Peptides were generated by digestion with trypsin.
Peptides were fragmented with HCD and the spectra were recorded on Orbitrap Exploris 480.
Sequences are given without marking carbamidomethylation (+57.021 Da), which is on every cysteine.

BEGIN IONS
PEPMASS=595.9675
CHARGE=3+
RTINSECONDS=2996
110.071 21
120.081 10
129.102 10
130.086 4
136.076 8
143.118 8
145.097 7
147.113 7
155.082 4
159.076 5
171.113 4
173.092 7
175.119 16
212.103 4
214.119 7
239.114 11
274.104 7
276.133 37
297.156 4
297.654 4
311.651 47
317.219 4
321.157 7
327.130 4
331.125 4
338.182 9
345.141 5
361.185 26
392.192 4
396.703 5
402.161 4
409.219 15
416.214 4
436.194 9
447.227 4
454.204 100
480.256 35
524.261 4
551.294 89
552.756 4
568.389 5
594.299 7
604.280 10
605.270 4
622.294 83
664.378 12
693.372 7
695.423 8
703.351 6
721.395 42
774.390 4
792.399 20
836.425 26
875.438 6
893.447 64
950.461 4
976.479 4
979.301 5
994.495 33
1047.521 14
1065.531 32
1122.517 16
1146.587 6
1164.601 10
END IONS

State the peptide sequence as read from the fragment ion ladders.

For the precursor at m/z 595.9675 in charge state 3+, the neutral mass is 1784.881 Da.

With water plus a proton (19.018) as the starting point, the y ladder from the C-terminus reads:
y1 175.119: +156.101 = R
y2 338.182: +163.063 = Y
y3 409.219: +71.037 = A
y4 480.256: +71.037 = A
y5 551.294: +71.038 = A
y6 664.378: +113.084 = L/I
y7 721.395: +57.017 = G
y8 836.425: +115.030 = D
y10 994.495: +158.070 = tentatively A + S, or G + T, order unknown
y11 1065.531: +71.036 = A
y12 1164.601: +99.070 = V
From the last y ion to the intact peptide (MH+): 621.29 = a gap of unknown composition

b series, read from the N-terminus, starting from a proton (1.007):
b2 239.114: +238.107 = tentatively H + T, order unknown
b4 454.204: +215.090 = tentatively N + T, or Q + S, order unknown
b6 622.294: +168.090 = tentatively A + P, order unknown
b8 792.399: +170.105 = tentatively A + V, or G + L/I, order unknown
b9 893.447: +101.048 = T
b10 950.461: +57.014 = G
b12 1122.517: +172.056 = tentatively D + G, order unknown

Together the steps give <238.107><215.090><168.090>VATGDGLAAAYR, with each open stretch written as its mass. Leu and Ile weigh the same, so both are written L.

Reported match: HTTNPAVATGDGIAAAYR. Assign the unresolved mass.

238.107 = HT (calculated 238.107)
215.090 = TN (calculated 215.091)
168.090 = PA (calculated 168.090)
Calculated mass 1784.881 Da; observed 1784.881 Da.

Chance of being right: 99%
Labelled peaks: 110.071 immonium H, 136.076 immonium Y, 143.118 internal AV-CO, 145.097 internal AT-CO, 155.082 internal AT-H2O, 159.076 internal TG, 171.113 internal AV, 173.092 internal AT, 175.119 y1, 212.103 internal NP, 214.119 internal AAA, 239.114 b2, 274.104 internal TGD, 276.133 b5 2+, 311.651 b6 2+, 321.157 y2-NH3, 331.125 internal TGDG, 338.182 y2, 345.141 internal ATGD, 361.185 b7 2+, 392.192 y3-NH3, 396.703 b8 2+, 409.219 y3, 436.194 b4-H2O, 447.227 b9 2+, 454.204 b4, 480.256 y4, 524.261 y11-H2O 2+, 551.294 y5, 552.756 b12-H2O 2+, 594.299 a6, 604.280 b6-H2O, 605.270 b6-NH3, 622.294 b6, 664.378 y6, 703.351 b7-H2O, 721.395 y7, 774.390 y16 2+, 792.399 b8, 836.425 y8, 875.438 b9-H2O, 893.447 b9, 950.461 b10, 976.479 y10-H2O, 994.495 y10, 1047.521 y11-H2O, 1065.531 y11, 1122.517 b12, 1146.587 y12-H2O, 1164.601 y12